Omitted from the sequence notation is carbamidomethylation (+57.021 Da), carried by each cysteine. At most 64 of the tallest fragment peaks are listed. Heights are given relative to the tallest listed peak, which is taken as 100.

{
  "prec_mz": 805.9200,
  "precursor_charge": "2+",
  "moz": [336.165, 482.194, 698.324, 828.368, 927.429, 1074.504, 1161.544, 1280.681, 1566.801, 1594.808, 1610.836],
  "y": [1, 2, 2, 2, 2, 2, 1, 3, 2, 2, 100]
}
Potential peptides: {"KSDIDEIVLVGGSTR + a sodium ion in place of a proton (+21.982 Da) (site open)": "low"}
Measured neutral mass: 1609.825 Da
Peaks accounted for: 1280.68 -> y12; 1610.84 -> precursor

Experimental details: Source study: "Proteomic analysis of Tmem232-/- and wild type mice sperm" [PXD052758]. Organism: Mus musculus. Conditions of this sample: material: sperm from caudal epididymis; time: 8 weeks old; multiplexed genotypes: Tmem232 knockout and wild type. Digestion enzyme: trypsin. Spectra from timsTOF Pro. Processing: isotope clusters collapsed and converted to charge 1; other peaks left as measured.